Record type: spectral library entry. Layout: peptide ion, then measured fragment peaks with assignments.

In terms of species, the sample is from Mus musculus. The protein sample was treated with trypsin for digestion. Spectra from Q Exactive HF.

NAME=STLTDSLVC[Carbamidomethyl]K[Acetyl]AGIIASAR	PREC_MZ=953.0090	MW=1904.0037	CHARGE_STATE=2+
[284.162,29] b3-H2O+
[304.104,33]
[333.188,19] y3+
[404.225,36] y4+
[517.304,38] y5+
[569.256,18]
[682.336,15]
[687.415,46] y7+
[688.428,14]
[700.354,13] b7-H2O+
[758.454,49] y8+
[881.098,13]
[928.548,34] y9+
[1088.587,100] y10+
[1187.652,79] y11+
[1215.490,14]
[1300.746,21] y12+
[1387.750,26] y13+
How sure: 99%